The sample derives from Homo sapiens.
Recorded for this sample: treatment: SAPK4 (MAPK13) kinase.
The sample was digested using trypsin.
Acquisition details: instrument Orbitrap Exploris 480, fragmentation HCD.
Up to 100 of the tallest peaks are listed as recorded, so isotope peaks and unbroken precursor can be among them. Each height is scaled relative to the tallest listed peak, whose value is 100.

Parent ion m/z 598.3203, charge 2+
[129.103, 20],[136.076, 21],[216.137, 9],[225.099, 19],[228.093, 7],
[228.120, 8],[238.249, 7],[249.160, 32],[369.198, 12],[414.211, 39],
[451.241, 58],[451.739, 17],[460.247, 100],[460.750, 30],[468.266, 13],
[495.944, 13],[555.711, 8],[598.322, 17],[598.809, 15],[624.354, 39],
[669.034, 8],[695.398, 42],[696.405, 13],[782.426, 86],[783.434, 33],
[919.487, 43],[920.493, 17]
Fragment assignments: 460.247 y8++; 782.426 y7; 451.241 y3-NH3; 919.487 y8; 695.398 y6; 414.211 b3; 624.354 y5; 783.434 y7 isotope; 249.160 a2; 460.750 y8++ isotope; 136.076 imm Y; 225.099 int HS; 598.322 p++; 920.493 y8 isotope; 696.405 y6 isotope; 468.266 y3; 369.198 y2
Hits:
1. YIHSAGVVH[Carbamidomethyl]R: 0.75
2. something unlisted: 0.25